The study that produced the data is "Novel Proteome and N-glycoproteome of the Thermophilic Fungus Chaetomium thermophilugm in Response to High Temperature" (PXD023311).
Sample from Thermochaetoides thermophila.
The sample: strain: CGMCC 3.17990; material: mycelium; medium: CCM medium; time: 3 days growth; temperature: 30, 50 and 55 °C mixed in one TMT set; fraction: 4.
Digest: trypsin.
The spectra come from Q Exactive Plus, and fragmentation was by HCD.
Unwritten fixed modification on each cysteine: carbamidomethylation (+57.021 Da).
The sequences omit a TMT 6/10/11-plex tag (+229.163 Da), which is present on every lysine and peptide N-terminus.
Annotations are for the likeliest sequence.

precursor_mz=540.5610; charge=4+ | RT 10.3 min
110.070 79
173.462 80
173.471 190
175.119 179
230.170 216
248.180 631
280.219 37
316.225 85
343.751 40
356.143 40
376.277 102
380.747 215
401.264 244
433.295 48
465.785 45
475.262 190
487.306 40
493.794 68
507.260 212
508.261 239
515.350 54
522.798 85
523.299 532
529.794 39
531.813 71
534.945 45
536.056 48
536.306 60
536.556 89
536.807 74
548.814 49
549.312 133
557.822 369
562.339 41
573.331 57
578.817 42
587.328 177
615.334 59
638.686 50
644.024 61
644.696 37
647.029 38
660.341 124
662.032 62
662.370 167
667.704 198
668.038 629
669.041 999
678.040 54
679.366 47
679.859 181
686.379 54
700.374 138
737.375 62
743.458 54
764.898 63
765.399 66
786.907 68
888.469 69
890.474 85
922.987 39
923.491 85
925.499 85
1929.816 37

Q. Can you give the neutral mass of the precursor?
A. It is 2158.215 Da, since (m/z − 1.00728) × 4 gives that value.

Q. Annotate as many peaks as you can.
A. y1 +R (175.119) | y3^2 +VK (316.225) | y4^2 +E (380.747) | y6^2 +PE (493.794) | y7^2 +Q (557.822) | y8^2 +D (615.334) | y9^2 +E (679.859) | y10^2 +D (737.375) | y11^2 +V (786.907) | b2^2 +KV (343.751) | b3^2 +D (401.264) | b4^2 +E (465.785) | b5^2 +D (523.299) | b6^2 +Q (587.328) | b8^2 +PE (700.374) | b9^2 +E (764.898) | b11^3 +VK (662.370) | y2-NH3 (515.350) | y4-NH3 (743.458) | y7-H2O^2 (548.814) | y7-NH3^2 (549.312) | b6-NH3^2 (578.817) | prec-H2O^4 (536.056) | prec-NH3^4 (536.306) | int. PEE (356.143) | tag ion (230.170) | prec-NH3^4+i (536.556) | prec-NH3^4+2i (536.807) | b9^2+i (765.399)

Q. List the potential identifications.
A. KVDEDQPEEVKR, very strong, 99%